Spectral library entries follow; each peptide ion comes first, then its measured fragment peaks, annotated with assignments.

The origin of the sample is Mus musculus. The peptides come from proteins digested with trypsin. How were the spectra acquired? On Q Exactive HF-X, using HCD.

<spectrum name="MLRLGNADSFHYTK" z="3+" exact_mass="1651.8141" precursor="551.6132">
<mz>120.081 128.107 129.102 130.086 136.076 147.113 173.129 183.113 201.123 207.113 215.138 217.136 217.544 218.150 219.113 229.119 237.123 248.160 250.119 251.102 251.150 258.145 265.119 279.097 305.182 411.228 483.745 514.224 539.254 543.286 548.285 571.316 605.356 613.295 614.368 628.824 630.324 643.045 666.377 667.388 685.378 686.367 688.336 694.342 723.323 727.314 761.009 761.375 775.872 776.376 782.381 793.379 804.355 814.424 816.469 836.442 837.458 871.439 875.476 897.408 900.450 901.452 982.470 1002.492</mz>
<intensity>41 15 70 29 100 46 44 12 41 12 10 14 17 20 10 11 98 28 10 50 13 11 18 10 18 15 10 11 33 19 14 12 16 10 21 23 20 11 13 20 23 10 23 60 14 16 16 15 11 15 11 10 13 17 21 11 24 12 10 15 10 47 11 15</intensity>
<ann>"F immonium" "" "y1-H2O+" "y1-NH3+" "Y immonium" "y1+" "" "" "b3++" "" "" "a2+" "" "" "" "" "" "y2+" "" "" "" "" "" "" "" "y3+" "" "" "" "" "y4+" "" "" "b11-NH3++" "" "" "" "" "" "" "b6+" "" "" "b12-H2O++" "" "" "" "" "" "" "y6+" "" "" "" "" "" "" "b8+" "" "y7+" "" "" "" ""</ann>
</spectrum>
Match confidence: 99%

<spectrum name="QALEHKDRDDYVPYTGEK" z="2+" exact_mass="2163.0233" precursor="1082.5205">
<mz>217.198 217.224 333.175 362.173 434.225 548.237 562.269 566.252 597.293 676.329 691.393 694.340 727.347 735.854 736.346 775.872 793.408 804.386 805.389 822.404 826.410 857.411 861.903 907.430 907.924 913.473 916.446 927.436 936.437 956.471 982.982 991.956 1000.491 1000.956 1009.475 1018.518 1018.986 1050.520 1056.010 1064.512 1065.990 1071.508 1073.518 1074.009 1077.539 1093.531 1190.572 1191.543 1192.561 1208.568 1342.647 1343.631 1354.619 1371.635 1381.775 1425.681 1442.706 1452.703 1453.676 1457.665 1470.699 1585.756 1713.787 1730.813</mz>
<intensity>2 6 13 4 17 7 2 3 4 8 4 100 3 4 3 2 8 3 3 5 2 3 7 2 5 6 2 2 2 10 2 2 4 7 8 7 4 2 2 8 6 5 38 93 3 6 2 4 2 10 7 6 3 6 6 5 13 5 21 3 46 3 2 4</intensity>
<ann>"" "" "y3+" "PYT internal" "y4+" "PYTGE internal" "b5-NH3+" "" "y5+" "y6-H2O+" "" "y6+" "b12-NH3++" "b12++" "" "b13-NH3++" "y7+" "b7-H2O+" "b7-NH3+" "b7+" "" "b14-NH3++" "y14++" "b15-H2O++" "b15-NH3++" "" "b15++" "" "b16-NH3++" "y8+" "y16++" "" "" "b17-NH3++" "b17++" "" "" "" "" "" "" "y9+" "p-H2O++" "p-NH3++" "" "b9+" "b10-H2O+" "b10-NH3+" "" "b10+" "y11+" "a11+" "b11-NH3+" "b11+" "" "" "a12+" "b12-H2O+" "b12-NH3+" "y12+" "b12+" "y13+" "b14-NH3+" "b14+"</ann>
</spectrum>
Match confidence: 99%

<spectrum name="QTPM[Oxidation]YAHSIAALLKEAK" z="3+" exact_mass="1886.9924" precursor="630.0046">
<mz>130.087 140.071 143.118 147.113 171.113 175.118 184.108 185.092 200.103 201.088 201.123 202.119 212.103 218.149 230.114 242.186 245.094 260.195 300.155 329.185 352.149 371.193 375.224 400.181 414.177 444.205 448.688 457.696 471.222 475.289 504.267 532.642 553.637 575.304 588.375 590.850 601.343 617.997 624.004 624.333 626.386 688.389 701.456 703.426 707.899 712.368 772.488 774.456 791.418 797.947 798.448 799.420 816.440 823.422 829.953 843.526 873.536 887.484 903.474 958.516 1043.635 1069.542 1087.565 1180.703</mz>
<intensity>11 34 100 43 82 14 22 38 13 11 11 18 11 34 15 14 12 16 37 15 14 19 11 15 12 12 15 19 13 17 17 12 24 56 12 14 59 14 17 29 12 40 16 11 13 14 24 30 12 30 37 25 24 20 53 54 17 62 11 57 18 12 82 12</intensity>
<ann>"y1-NH3+" "" "" "y1+" "" "" "" "" "" "" "y2-NH3+" "a2+" "b2-H2O+" "y2+" "b2+" "" "" "" "" "y3-H2O+" "" "" "" "" "b7-H2O++" "" "" "b8-H2O++" "" "y4+" "" "" "y15+++" "" "y5+" "y11++" "" "" "p-H2O+++" "p-NH3+++" "y12++" "" "y6+" "" "y13++" "" "y7+" "" "" "y15-CH4SO++" "y15-CH4SO++ iso1" "" "" "" "y15++" "y8+" "" "" "" "" "y10+" "" "" "y11+"</ann>
</spectrum>
Match confidence: 99%